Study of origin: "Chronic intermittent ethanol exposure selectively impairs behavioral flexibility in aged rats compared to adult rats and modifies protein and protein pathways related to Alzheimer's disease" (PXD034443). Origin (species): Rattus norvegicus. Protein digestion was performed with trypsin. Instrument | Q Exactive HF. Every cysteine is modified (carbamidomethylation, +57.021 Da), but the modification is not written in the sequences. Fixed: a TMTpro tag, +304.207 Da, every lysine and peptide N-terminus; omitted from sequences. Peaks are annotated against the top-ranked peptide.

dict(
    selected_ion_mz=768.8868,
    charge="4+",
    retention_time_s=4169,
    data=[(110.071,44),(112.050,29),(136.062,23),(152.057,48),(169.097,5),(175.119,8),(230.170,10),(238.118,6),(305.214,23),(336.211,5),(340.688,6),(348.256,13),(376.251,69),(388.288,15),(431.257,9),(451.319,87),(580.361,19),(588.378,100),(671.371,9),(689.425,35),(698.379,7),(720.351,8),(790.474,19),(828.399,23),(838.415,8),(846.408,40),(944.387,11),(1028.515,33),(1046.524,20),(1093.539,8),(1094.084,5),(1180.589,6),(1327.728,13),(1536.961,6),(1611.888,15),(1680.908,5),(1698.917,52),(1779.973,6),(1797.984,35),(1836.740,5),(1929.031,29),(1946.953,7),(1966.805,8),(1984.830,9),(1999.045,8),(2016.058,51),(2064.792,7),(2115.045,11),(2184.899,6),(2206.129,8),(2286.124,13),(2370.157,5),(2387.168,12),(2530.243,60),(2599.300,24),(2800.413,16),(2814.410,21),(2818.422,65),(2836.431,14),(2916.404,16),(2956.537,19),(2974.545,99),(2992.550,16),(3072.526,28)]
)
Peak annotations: 451.32 y1 +K | 588.38 y2 +H | 689.43 y3 +T | 790.47 y4 +T | 431.26 y5(2+) +A | 1327.73 y11 | 1611.89 y14 +GAR | 1698.92 y15 +S | 1797.98 y16 +V | 1929.03 y17 +M | 2016.06 y18 +S | 376.25 b1 +A | 944.39 b6 | 336.21 y3-H2O(2+) | 1680.91 y15-H2O | 1779.97 y16-H2O | 1999.05 y18-NH3 | 2599.30 y24-H3PO4 | 846.41 b6-H3PO4 | 1046.52 b8-H3PO4 | 2286.12 b22-H3PO4 | 2387.17 b23-H3PO4 | 348.26 a1 | 3072.53 precursor | 169.10 int. PA | 110.07 Imm-H | 305.21 whole tag
Match: APS[+79.9663]CSGLSMVSGARPGSGPAATTHK [0.65]; else APSCS[+79.9663]GLSMVSGARPGSGPAATTHK [0.30]
Observed mass: 3071.518 Da